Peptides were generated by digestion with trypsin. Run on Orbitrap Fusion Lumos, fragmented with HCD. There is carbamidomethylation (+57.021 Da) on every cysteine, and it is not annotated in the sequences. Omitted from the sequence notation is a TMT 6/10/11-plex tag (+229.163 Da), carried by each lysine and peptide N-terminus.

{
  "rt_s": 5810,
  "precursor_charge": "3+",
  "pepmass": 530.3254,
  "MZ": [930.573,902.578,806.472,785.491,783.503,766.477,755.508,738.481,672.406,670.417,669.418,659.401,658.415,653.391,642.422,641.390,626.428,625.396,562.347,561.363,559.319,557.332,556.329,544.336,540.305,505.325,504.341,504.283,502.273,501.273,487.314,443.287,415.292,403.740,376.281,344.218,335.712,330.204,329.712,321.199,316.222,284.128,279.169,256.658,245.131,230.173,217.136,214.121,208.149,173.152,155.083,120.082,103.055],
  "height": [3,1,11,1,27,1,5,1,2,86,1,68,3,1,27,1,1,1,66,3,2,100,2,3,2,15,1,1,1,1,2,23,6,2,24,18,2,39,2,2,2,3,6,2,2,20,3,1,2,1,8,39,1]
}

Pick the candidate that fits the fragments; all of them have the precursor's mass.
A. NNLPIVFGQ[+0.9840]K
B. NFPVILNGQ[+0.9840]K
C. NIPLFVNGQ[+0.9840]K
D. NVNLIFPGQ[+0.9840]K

D, sequence NVNLIFPGQ[+0.9840]K.

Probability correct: 98%
Peak labels:
120.08  imm. F
155.08  PG internal
214.12  VN internal
217.14  FP-CO internal
230.17  cleaved tag
245.13  FP internal
284.13  PGQ[+0.9840] internal
316.22  a1+
330.20  y4++
344.22  b1+
376.28  y1+
403.74  y5++
415.29  a2+
443.29  b2+
487.31  y2-H2O+
505.33  y2+
540.31  b3-NH3+
544.34  y3-H2O+
557.33  b3+
562.35  y3+
641.39  y4-H2O+
642.42  a4+
653.39  b4-NH3+
659.40  y4+
670.42  b4+
755.51  a5+
766.48  b5-NH3+
783.50  b5+
806.47  y5+
902.58  a6+
930.57  b6+